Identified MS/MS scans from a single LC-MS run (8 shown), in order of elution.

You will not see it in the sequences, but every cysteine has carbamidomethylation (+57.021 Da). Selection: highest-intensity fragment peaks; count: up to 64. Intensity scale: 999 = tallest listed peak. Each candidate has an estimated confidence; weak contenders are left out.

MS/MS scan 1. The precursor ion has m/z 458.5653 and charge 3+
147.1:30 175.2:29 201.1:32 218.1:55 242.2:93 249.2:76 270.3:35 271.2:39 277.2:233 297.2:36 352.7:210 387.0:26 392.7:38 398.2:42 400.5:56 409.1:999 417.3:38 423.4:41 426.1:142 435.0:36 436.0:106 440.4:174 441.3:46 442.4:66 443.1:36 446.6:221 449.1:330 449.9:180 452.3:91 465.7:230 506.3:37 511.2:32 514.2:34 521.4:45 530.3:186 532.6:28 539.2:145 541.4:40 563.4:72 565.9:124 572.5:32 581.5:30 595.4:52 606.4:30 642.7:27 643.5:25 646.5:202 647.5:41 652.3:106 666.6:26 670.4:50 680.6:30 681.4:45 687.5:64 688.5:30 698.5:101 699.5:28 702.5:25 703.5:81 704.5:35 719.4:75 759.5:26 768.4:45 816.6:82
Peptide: ENAEIIYGHTAR
Estimated probability: 0.99
Bonds covered: 7 of 11 | Protein's organism: Bacillus subtilis | Observed mass: 1372.674 Da
Identified fragments: y1+ (175.2), y6++ (352.7), y7++ (409.1), b4-H2O+ (426.1), y8++ (465.7), y9++ (530.3), b5-H2O+ (539.2), y5+ (541.4), y10++ (565.9), b6-H2O+ (652.3), b6+ (670.4)

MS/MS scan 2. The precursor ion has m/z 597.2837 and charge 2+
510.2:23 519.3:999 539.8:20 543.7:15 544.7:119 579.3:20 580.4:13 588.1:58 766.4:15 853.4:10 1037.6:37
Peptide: GVPSSGMICSAK
Estimated probability: 0.90
Bonds covered: 1 of 11 | Protein's organism: Bacillus subtilis | Observed mass: 1192.553 Da
Identified fragments: y10-H2O++ (510.2), y10++ (519.3), y10+ (1037.6)

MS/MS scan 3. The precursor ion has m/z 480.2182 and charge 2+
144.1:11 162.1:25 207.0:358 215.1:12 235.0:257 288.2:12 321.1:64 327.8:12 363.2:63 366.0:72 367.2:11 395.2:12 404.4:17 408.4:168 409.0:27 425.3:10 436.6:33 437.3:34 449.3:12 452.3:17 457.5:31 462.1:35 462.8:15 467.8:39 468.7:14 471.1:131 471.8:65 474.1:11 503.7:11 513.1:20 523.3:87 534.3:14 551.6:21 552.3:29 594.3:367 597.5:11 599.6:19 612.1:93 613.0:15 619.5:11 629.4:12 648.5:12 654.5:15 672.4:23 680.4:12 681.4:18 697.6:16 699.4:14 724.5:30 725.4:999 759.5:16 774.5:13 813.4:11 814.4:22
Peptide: SFMADFNK
Estimated probability: 0.99
Bonds covered: 4 of 7 | Protein's organism: Bacillus subtilis | Observed mass: 958.422 Da
Identified fragments: a2+ (207.0), b2+ (235.0), y6++ (363.2), y3+ (408.4), b4+ (437.3), precursor-H2O++ (471.1), y4+ (523.3), b5+ (552.3), y5+ (594.3), y6+ (725.4)

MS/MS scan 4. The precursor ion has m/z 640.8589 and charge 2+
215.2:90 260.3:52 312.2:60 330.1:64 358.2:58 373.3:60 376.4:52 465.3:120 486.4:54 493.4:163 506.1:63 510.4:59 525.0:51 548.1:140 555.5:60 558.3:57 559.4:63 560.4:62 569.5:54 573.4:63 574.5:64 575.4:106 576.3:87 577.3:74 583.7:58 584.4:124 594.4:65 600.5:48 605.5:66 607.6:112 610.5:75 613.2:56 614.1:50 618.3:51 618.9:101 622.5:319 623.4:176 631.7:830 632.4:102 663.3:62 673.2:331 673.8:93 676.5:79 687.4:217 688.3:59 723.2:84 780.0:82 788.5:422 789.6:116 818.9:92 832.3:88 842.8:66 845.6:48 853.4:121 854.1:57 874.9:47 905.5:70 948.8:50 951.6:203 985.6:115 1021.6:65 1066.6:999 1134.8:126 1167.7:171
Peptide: ITDYTNSILIK
Estimated probability: 0.99
Bonds covered: 9 of 10 | Protein's organism: Bacillus subtilis | Observed mass: 1279.703 Da
Identified fragments: b2+ (215.2), y2+ (260.3), b3-H2O+ (312.2), b3+ (330.1), y3+ (373.3), a4+ (465.3), y4+ (486.4), b4+ (493.4), y5-H2O+ (555.5), y5+ (573.4), y10-H2O++ (575.4), y10++ (584.4), b5+ (594.4), precursor-H2O++ (631.7), y6+ (687.4), y6+ isotope (688.3), y7+ (788.5), y7+ isotope (789.6), y8+ (951.6), b9+ (1021.6), y9+ (1066.6), y10+ (1167.7)

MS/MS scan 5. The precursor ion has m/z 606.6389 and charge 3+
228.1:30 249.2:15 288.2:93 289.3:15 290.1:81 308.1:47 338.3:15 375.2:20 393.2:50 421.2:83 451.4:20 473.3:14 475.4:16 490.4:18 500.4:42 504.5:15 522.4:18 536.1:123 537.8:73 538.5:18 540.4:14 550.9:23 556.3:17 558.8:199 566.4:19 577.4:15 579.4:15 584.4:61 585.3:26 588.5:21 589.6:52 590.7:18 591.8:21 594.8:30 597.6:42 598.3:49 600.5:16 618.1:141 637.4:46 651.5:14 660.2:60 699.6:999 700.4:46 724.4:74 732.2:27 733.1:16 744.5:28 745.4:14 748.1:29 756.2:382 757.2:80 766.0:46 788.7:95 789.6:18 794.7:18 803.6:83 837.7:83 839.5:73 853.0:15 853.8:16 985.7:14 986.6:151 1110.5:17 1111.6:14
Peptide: GSYIYCPVHQLPDIR
Estimated probability: 0.99
Bonds covered: 7 of 14 | Protein's organism: Bacillus subtilis | Observed mass: 1816.895 Da
Identified fragments: y2+ (288.2), b3-H2O+ (290.1), b3+ (308.1), a4+ (393.2), b4+ or b7++ (421.2), y4+ (500.4), y9++ (537.8), y13+++ (558.8), b5+ (584.4), b5+ isotope (585.3), y10++ (618.1), b11++ (660.2), y11++ (699.6), y6-NH3+ (724.4), b6+ (744.5), b6+ isotope (745.4), y12++ (756.2), b13++ (766.0), y13++ (837.7)

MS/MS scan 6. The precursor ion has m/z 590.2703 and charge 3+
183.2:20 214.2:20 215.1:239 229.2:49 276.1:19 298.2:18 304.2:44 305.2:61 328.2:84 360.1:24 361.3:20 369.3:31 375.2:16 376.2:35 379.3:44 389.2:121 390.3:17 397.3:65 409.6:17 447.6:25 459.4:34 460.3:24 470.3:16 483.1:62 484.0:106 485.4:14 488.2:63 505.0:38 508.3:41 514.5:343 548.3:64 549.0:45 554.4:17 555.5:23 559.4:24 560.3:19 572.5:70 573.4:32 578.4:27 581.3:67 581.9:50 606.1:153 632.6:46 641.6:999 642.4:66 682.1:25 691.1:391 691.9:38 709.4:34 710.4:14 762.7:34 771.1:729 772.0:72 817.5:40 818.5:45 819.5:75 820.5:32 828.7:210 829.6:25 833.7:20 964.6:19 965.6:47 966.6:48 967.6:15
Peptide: LDCVADSDALHSFYR
Estimated probability: 0.99
Bonds covered: 9 of 14 | Protein's organism: Bacillus subtilis | Observed mass: 1767.789 Da
Identified fragments: b2+ (229.2), b3+ (389.2), b3+ isotope (390.3), b4+ (488.2), y8++ (505.0), y13+++ (514.5), y9++ (548.3), b5+ (559.4), y4+ (572.5), y4+ isotope (573.4), y10++ (606.1), y11++ (641.6), y12++ (691.1), y5+ (709.4), y5+ isotope (710.4), y13++ (771.1), y14++ (828.7)

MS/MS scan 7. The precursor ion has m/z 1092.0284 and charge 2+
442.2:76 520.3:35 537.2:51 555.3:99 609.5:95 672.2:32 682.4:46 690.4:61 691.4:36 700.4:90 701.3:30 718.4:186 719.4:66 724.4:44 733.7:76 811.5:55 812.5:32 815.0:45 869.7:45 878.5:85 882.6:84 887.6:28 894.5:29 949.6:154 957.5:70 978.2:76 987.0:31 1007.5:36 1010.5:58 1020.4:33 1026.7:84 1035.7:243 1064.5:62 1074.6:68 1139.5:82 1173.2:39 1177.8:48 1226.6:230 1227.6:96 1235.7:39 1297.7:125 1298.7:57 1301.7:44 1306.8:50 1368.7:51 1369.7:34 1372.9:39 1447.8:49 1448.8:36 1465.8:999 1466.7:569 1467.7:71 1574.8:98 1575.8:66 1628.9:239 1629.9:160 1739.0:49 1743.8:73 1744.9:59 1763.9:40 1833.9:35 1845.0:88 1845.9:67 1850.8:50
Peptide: LPQTDYPAASEQASDYISVK
Estimated probability: 0.99
Bonds covered: 16 of 19 | Protein's organism: Bacillus subtilis | Observed mass: 2182.042 Da
Identified fragments: b5-H2O+ (537.2), b5+ (555.3), y5+ (609.5), a6+ (690.4), b6-H2O+ (700.4), b6+ (718.4), b6+ isotope (719.4), y6+ (724.4), y14++ (733.7), y7+ (811.5), y7+ isotope (812.5), y15++ (815.0), b8-NH3+ (869.7), y8+ (882.6), b9+ (957.5), y18++ (987.0), y9+ (1010.5), b10-H2O+ or y19-H2O++ (1026.7), y19++ (1035.7), y10+ (1139.5), y11+ (1226.6), y11+ isotope (1227.6), y12+ (1297.7), y12+ isotope (1298.7), b12+ (1301.7), y13+ (1368.7), y13+ isotope (1369.7), y14-H2O+ (1447.8), y14+ (1465.8), y14+ isotope (1466.7), b15+ (1574.8), b15+ isotope (1575.8), y15+ (1628.9), y15+ isotope (1629.9), y16+ (1743.8), y16+ isotope (1744.9), b17-NH3+ (1833.9), y17+ (1845.0), y17+ isotope (1845.9), b17+ (1850.8)

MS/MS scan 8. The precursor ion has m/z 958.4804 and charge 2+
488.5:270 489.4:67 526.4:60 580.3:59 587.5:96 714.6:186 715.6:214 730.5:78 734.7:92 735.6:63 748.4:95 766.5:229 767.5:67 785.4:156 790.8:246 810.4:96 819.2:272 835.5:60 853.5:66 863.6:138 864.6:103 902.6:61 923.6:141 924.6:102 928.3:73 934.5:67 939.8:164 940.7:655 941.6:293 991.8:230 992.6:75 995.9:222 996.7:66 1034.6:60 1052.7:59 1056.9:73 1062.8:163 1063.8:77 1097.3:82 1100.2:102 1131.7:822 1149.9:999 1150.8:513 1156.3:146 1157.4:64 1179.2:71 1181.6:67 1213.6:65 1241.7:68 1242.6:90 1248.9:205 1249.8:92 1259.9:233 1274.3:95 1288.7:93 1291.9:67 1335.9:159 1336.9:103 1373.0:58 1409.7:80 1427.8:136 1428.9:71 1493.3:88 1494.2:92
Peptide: SVIDELQPYDMAFIFK
Estimated probability: 0.90
Alternatives: DYGPFSVSAQEFVSILR isolated at M+1, probability 0.05
Another sequence also explains some of the peaks.
Bonds covered: 5 of 15 | Protein's organism: Bacillus subtilis | Observed mass: 1914.946 Da
Identified fragments under the best match: b5-H2O+ (526.4), b7+ (785.4), y7-H2O+ (853.5), y8+ (1034.6), y9+ (1131.7), y10-H2O+ (1241.7), y10-NH3+ (1242.6), y10+ (1259.9), b11+ (1291.9), y11+ (1373.0)

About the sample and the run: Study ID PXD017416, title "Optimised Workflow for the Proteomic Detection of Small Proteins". In terms of species, the sample is from Bacillus subtilis subsp. subtilis str. 168. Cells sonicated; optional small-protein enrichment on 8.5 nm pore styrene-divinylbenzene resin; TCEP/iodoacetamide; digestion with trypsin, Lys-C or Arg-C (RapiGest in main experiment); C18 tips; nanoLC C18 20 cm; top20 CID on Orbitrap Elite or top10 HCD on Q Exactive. The sample: strain: 168 trp+; material: cells; extract: trypsin digest; method: LTQ Orbitrap Elite, CID. Protease used: trypsin. These are CID spectra. Expect fragment mass errors of up to 0.5 m/z.